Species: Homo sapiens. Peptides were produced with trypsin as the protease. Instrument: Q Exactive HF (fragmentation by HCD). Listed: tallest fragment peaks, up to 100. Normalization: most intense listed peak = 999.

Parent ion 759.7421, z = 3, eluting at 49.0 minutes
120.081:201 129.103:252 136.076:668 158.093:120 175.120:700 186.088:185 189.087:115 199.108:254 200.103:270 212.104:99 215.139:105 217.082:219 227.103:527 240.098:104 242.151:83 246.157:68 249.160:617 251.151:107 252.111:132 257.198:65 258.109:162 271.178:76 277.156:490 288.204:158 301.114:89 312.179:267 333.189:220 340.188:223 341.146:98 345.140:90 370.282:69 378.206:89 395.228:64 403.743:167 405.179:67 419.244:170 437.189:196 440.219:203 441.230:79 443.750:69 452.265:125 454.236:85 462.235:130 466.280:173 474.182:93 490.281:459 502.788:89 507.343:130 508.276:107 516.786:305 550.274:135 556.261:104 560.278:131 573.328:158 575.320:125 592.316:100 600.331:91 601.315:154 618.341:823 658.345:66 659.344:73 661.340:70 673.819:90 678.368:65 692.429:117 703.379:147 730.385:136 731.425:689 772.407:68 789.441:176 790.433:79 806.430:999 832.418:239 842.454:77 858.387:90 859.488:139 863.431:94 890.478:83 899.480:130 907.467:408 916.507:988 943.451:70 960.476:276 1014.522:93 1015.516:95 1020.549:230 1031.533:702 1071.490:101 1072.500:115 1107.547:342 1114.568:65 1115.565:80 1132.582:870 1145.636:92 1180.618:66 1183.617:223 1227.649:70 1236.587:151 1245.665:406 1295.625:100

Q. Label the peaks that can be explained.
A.
y8	916.507
y10	1132.582
y5	618.341
y9	1031.533
y1	175.120
y6	731.425
int PE	227.103
y4	490.281
y11	1245.665
b9 2+	516.786
int QA	200.103
int PE-CO	199.108
b2 2+	129.103
int PEL	340.188
int TD	217.082
int HNAN	437.189
int NA	186.088
b7-NH3	789.441
y3	419.244
b10 2+	573.328
y2	288.204
y5-NH3	601.315
y7	859.488
int HN	252.111
b4	507.343
y8-NH3	899.480
b8 2+	452.265
y1-NH3	158.093
b6	692.429
int TD-CO	189.087
int IH	251.151
b9-NH3 2+	508.276
int LT	215.139
int PELTD	556.261
int NP	212.104
int NPE	341.146
b10	1145.636
int DGQ	301.114
int QI	242.151
y10-NH3	1115.565
y7-NH3	842.454
y2-NH3	271.178
y11-H2O	1227.649
b3	370.282
b8-NH3 2+	443.750
b2	257.198
y10-H2O	1114.568
b7-NH3 2+	395.228

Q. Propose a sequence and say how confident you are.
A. KKIHNANPELTDGQIQAMLR (confidence 0.99)

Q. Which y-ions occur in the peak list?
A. y1, y2, y3, y4, y5, y6, y7, y8, y9, y10 and y11.

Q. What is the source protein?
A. Acetyl-CoA carboxylase 1 (ACACA, Q13085), residues 2230 to 2249.

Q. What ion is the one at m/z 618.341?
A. The annotation at m/z 618.341 is y5, which stands for the last 5 residues (QAMLR), charge 1+.

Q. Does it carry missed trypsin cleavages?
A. 2 (after K1 and K2).